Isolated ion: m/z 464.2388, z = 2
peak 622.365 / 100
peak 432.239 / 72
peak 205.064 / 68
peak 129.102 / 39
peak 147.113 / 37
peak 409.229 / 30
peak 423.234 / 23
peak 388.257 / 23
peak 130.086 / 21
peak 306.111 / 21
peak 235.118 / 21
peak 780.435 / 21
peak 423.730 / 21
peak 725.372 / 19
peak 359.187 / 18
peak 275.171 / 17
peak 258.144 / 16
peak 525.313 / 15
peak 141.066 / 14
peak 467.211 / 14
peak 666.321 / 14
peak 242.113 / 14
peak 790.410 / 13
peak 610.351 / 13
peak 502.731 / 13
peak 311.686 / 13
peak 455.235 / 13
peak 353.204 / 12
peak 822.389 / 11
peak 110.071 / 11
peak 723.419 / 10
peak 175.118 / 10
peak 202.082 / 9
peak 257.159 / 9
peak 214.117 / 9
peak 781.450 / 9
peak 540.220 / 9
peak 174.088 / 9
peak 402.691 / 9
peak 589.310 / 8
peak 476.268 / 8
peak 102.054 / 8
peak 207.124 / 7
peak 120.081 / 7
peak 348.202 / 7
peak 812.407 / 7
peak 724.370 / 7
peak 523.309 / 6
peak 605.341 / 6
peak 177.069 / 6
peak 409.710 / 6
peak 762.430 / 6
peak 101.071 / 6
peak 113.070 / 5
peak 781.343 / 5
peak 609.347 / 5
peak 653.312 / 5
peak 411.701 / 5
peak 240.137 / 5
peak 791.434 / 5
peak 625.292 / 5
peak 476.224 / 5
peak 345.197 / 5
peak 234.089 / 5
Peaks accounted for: y1 +K (147.11), y2 +Q (275.17), y3 +L (388.26), y4 +H (525.31), y5 +P (622.37), y5^2 (311.69), y6 +T (723.42), y7 +G (780.44), b2 +M[Oxidation]G (205.06), b3 +T (306.11), b5 +PH (540.22), b6 +L (653.31), y1-H2O (129.10), y1-NH3 (130.09), y2-H2O (257.16), y2-NH3 (258.14), y5-NH3 (605.34), y6-H2O^2 (353.20), y7-H2O (762.43), b2-CH4SO (141.07), b3-CH4SO (242.11), b5-CH4SO (476.22), b6-CH4SO (589.31), a2 (177.07), p-CH4SO^2 (432.24), p-H2O^2 (455.24), int(PH-CO) (207.12), int(PH) (235.12), int(PHL) (348.20), imm(Q) (101.07), imm(H) (110.07)
Best hit: M[Oxidation]GTPHLQK (confidence 99%)
Formula: C39H66N12O12S
Precursor mass error: -1.4 ppm
Neutral mass: 926.463 Da
Order taken from the database: none

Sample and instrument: The sample was prepared from Homo sapiens. Proteins were digested with trypsin. Frag. method: HCD.